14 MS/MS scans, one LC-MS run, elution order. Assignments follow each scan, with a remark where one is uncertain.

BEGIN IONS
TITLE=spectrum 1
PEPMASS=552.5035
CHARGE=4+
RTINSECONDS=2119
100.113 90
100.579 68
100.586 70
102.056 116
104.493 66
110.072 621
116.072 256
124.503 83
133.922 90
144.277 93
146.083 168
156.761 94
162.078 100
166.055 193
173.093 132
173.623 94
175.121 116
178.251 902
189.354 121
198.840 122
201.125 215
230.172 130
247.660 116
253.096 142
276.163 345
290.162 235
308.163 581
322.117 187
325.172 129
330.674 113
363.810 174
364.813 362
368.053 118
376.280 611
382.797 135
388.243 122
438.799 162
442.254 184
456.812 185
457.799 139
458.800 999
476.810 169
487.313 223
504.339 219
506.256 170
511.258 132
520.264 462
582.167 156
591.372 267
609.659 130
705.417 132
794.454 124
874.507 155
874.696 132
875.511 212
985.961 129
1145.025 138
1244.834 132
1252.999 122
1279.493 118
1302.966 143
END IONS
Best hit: unknown

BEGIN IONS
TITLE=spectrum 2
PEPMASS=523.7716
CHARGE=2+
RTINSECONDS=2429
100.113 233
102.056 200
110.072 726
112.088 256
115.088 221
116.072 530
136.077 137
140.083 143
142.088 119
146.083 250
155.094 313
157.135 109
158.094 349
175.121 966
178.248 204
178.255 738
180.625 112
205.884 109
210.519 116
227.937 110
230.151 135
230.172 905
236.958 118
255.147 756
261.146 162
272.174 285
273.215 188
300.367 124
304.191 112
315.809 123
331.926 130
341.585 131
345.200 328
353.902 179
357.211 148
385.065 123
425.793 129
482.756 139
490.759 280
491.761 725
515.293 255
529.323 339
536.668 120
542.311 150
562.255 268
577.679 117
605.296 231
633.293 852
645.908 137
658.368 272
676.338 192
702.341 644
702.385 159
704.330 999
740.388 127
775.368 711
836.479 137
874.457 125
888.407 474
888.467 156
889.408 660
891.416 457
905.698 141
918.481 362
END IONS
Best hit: [TMT6plex]-DC[Carbamidomethyl]GAAAPR
Probability correct: 0.95
Assigned peaks:
112.088 immonium R-NH3
158.094 y1-NH3
175.121 y1
230.172 tag ion
255.147 y2-NH3
272.174 y2
345.200 b1
542.311 y6
562.255 b3
605.296 a4
633.293 b4
676.338 a5
702.341 y7
704.330 b5
775.368 b6

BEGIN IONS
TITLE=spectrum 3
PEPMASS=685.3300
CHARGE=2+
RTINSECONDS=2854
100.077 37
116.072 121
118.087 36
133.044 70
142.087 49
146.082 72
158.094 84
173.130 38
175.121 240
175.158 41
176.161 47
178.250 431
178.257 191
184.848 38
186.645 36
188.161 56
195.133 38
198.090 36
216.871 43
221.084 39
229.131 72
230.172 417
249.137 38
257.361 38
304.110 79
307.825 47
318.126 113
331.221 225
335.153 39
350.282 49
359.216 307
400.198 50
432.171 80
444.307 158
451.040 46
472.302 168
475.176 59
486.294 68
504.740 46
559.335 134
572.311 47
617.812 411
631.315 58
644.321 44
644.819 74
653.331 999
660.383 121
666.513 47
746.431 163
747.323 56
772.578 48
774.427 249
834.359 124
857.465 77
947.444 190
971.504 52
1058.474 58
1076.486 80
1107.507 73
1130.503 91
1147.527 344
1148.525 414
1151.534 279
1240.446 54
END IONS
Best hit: [TMT6plex]-EISTNM[Oxidation]NC[Carbamidomethyl]R
Probability correct: 0.90
Assigned peaks:
133.044 immonium C(cam)
158.094 y1-NH3
175.121 y1
230.172 tag ion
318.126 y2-NH3
331.221 a1
335.153 y2
359.216 b1
432.171 y3-NH3
444.307 a2
472.302 b2
559.335 b3
653.331 precursor-CH4SO^2
660.383 b4
746.431 a5
747.323 y6-CH4SO
774.427 b5
834.359 y7-CH4SO
857.465 b6-CH4SO
947.444 y8-CH4SO
971.504 b7-CH4SO

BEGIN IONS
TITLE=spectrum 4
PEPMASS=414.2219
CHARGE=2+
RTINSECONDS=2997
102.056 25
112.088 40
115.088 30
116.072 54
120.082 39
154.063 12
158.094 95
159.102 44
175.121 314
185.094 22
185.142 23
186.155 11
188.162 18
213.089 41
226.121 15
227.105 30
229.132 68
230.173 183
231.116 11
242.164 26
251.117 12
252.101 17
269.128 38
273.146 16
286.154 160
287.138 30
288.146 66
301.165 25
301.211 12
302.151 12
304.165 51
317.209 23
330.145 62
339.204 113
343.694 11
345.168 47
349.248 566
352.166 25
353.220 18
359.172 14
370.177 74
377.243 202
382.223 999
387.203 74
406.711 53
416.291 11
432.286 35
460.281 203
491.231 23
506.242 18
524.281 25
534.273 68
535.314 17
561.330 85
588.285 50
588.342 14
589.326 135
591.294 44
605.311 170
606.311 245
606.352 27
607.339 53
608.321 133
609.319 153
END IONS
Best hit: none found

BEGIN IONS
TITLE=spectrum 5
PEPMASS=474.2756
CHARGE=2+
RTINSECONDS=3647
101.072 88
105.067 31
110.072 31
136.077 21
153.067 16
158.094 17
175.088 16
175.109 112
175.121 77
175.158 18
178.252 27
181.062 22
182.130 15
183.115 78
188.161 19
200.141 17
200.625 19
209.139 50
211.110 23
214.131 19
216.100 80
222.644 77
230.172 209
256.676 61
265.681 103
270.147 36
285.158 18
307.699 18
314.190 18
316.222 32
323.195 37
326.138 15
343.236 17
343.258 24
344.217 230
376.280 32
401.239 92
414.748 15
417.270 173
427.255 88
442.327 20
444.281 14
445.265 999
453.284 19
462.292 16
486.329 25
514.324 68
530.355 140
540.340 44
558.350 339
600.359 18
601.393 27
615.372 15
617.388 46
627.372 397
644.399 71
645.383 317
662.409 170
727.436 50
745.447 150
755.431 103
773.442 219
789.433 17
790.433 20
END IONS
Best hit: [TMT6plex]-NTISQVG
Probability correct: 0.60
Assigned peaks:
101.072 immonium Q
175.109 y2
216.100 internal SQ
230.172 tag ion
285.158 y3-H2O
316.222 a1
344.217 b1
417.270 a2
427.255 b2-H2O
445.265 b2
530.355 a3
540.340 b3-H2O
558.350 b3
617.388 a4
627.372 b4-H2O
645.383 b4
745.447 a5
755.431 b5-H2O
773.442 b5

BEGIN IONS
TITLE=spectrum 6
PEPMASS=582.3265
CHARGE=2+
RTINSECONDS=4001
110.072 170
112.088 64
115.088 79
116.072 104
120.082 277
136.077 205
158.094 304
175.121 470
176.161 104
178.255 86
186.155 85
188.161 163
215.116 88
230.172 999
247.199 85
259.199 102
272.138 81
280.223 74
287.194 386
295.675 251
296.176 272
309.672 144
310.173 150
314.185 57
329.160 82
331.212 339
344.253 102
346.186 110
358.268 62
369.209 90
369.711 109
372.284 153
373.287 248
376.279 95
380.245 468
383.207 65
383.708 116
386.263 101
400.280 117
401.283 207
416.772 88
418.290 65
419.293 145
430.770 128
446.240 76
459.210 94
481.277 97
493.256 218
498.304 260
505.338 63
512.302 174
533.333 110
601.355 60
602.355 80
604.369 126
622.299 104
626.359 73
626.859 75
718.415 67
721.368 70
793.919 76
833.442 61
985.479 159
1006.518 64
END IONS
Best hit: no confident match

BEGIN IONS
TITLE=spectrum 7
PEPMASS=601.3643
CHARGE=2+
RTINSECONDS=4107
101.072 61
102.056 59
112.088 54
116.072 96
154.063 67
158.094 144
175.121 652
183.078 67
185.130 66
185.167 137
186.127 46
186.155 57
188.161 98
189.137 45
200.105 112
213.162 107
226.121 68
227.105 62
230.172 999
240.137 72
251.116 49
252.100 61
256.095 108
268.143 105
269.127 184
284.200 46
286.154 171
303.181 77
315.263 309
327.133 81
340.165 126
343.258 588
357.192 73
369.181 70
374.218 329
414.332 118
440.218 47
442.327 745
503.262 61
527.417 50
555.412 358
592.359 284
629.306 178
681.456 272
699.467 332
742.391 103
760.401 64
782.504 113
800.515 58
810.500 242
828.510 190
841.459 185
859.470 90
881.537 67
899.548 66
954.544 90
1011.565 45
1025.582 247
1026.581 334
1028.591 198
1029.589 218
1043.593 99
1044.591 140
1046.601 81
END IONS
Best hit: no confident match

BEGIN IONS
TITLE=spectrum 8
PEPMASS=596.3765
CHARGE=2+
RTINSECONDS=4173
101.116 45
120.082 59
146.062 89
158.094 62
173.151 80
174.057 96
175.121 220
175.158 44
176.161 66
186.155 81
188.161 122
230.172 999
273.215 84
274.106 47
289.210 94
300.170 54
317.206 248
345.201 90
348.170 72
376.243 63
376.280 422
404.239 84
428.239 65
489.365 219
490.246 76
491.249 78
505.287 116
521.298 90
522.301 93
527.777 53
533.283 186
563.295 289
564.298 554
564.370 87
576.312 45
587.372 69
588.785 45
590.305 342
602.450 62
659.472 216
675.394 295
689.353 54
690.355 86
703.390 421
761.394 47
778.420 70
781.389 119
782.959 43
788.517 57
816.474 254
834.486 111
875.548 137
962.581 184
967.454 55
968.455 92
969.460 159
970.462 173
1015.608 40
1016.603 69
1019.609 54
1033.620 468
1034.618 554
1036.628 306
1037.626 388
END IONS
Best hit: [TMT6plex]-SSDAILK[TMT6plex]
Probability correct: 0.45
Assigned peaks:
230.172 tag ion
274.106 internal SDA
289.210 a1
317.206 b1
376.243 a2
376.280 y1
404.239 b2
489.365 y2
587.372 precursor-H2O^2
590.305 b4
602.450 y3
675.394 a5
703.390 b5
788.517 y5
816.474 b6
875.548 y6

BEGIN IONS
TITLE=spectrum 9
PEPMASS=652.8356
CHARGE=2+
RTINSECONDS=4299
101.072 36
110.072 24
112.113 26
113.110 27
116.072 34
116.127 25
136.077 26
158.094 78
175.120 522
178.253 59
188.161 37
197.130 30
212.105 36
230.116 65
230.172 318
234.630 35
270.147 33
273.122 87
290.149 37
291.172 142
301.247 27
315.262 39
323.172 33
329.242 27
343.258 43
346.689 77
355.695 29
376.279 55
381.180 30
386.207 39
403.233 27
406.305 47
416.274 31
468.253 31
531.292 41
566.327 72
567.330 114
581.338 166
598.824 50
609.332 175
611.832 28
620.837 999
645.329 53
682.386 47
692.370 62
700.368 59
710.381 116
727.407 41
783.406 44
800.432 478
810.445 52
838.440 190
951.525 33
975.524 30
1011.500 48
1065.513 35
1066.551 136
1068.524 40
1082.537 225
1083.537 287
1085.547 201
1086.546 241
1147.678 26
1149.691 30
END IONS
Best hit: no confident match

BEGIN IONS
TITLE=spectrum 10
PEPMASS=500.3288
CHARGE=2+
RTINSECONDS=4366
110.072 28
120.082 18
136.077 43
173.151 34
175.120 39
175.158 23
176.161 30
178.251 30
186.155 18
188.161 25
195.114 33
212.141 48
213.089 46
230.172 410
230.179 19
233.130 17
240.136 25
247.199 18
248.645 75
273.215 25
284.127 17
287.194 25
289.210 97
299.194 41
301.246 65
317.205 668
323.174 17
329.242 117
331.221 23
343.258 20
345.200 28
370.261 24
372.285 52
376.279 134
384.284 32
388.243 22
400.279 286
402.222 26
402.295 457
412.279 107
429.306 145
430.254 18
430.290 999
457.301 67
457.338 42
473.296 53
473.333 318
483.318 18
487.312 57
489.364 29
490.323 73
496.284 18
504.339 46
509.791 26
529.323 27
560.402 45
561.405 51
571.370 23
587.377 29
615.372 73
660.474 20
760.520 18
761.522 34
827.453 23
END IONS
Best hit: not identified

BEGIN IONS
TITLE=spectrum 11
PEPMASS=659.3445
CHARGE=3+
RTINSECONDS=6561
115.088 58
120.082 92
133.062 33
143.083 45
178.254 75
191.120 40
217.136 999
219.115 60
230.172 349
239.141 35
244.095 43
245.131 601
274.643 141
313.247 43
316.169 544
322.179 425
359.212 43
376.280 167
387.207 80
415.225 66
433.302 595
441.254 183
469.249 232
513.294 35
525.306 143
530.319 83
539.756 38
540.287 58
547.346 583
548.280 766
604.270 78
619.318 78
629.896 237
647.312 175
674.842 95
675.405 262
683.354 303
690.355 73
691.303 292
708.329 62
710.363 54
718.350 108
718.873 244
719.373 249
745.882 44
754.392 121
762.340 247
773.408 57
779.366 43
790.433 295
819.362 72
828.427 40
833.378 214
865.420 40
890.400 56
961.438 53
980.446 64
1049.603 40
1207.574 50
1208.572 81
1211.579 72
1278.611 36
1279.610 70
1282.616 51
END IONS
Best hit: none found

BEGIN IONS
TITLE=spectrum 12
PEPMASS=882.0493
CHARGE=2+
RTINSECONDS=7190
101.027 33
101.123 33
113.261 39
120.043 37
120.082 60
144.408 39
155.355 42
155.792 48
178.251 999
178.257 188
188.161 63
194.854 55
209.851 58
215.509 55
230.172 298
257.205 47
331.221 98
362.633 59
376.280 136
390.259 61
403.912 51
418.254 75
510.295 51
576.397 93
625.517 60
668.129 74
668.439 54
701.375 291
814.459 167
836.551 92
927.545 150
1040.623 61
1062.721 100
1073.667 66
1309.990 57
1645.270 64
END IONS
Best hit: [TMT6plex]-TSPADLILFTVK[TMT6plex]
Probability correct: 0.98
Assigned peaks:
120.082 immonium F
230.172 tag ion
331.221 b1
376.280 y1
390.259 a2
418.254 b2
510.295 internal PADLI
576.397 y3
701.375 b5
814.459 b6
836.551 y5
927.545 b7
1040.623 b8
1062.721 y7

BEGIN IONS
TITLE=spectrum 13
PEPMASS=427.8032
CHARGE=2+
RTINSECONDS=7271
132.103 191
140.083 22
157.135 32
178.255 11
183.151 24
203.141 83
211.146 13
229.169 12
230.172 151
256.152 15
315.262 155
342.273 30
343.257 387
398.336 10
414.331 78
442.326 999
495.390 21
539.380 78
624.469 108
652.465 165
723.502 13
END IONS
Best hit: unassigned

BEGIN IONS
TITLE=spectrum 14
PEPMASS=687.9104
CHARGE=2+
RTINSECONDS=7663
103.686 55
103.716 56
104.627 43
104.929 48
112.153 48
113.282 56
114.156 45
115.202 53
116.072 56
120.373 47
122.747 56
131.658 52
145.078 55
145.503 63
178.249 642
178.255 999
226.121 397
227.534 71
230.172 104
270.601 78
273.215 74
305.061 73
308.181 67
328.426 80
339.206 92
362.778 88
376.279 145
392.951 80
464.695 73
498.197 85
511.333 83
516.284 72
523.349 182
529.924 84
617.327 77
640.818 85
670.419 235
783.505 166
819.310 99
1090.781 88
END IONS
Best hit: none found

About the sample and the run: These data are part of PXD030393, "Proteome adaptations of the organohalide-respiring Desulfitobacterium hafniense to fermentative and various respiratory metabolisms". The sample was obtained from Desulfitobacterium hafniense DCB-2. Desulfitobacterium hafniense strain DCB-2 was grown in six conditions (pyruvate fermentation and five respiratory combinations of electron donors: pyruvate, lactate, H2; and acceptors: fumarate, the organohalide 3-chloro-4-hydroxyphenylacetate) to identify proteins linked to each energy metabolism. Triplicate cultures (18 samples) were split over two TMT10plex sets with a pooled bridge channel, each set fractionated into 12 OFF-Gel fractions. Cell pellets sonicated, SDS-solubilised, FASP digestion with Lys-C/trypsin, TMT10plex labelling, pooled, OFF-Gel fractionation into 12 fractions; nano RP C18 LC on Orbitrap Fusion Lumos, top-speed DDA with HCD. Sample conditions: strain: DCB-2; material: cells; extract: OFF-Gel peptide fraction; fraction: 07. The protein sample was treated with trypsin for digestion. For these measurements the instrument was Orbitrap Fusion Lumos and fragmentation was done by HCD.